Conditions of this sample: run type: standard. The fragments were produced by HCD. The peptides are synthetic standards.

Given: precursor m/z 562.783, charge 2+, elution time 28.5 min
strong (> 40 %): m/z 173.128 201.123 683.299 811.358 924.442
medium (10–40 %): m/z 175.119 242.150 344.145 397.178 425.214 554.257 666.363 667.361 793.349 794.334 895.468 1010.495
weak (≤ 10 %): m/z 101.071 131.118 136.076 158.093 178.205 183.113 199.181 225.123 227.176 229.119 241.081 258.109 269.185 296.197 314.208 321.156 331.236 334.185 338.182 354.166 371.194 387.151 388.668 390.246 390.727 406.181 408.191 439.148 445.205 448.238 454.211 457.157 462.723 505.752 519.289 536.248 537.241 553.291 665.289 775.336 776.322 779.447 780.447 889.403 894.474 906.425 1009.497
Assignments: 175.119 is y1 +R | 338.182 is y2 +Y | 425.214 is y3 +S | 554.257 is y4 +E | 683.299 is y5 +E | 811.358 is y6 +Q | 406.181 is y6^2 | 924.442 is y7 +L | 462.723 is y7^2 | 201.123 is b2 +SL | 314.208 is b3 +L | 158.093 is y1-17 | 321.156 is y2-17 | 408.191 is y3-17 | 536.248 is y4-18 | 665.289 is y5-18 | 793.349 is y6-18 | 794.334 is y6-17 | 397.178 is y6-18^2 | 906.425 is y7-18 | 454.211 is y7-17^2 | 183.113 is b2-18 | 296.197 is b3-18 | 173.128 is a2 | 199.181 is internal-LL-28 | 227.176 is internal-LL | 242.150 is internal-LQ | 258.109 is internal-QE | 371.194 is internal-LQE | 387.151 is internal-QEE | 101.071 is imm(Q) | 136.076 is imm(Y)
Candidates: {"SLLQEESYR": "firm, 99%"}
PTMs: none
Formula: C48H77N13O18
Calculated monoisotopic mass: 1123.5510 Da
Precursor neutral mass: 1123.551 Da
Order not fixed by the main ion series: S1-L2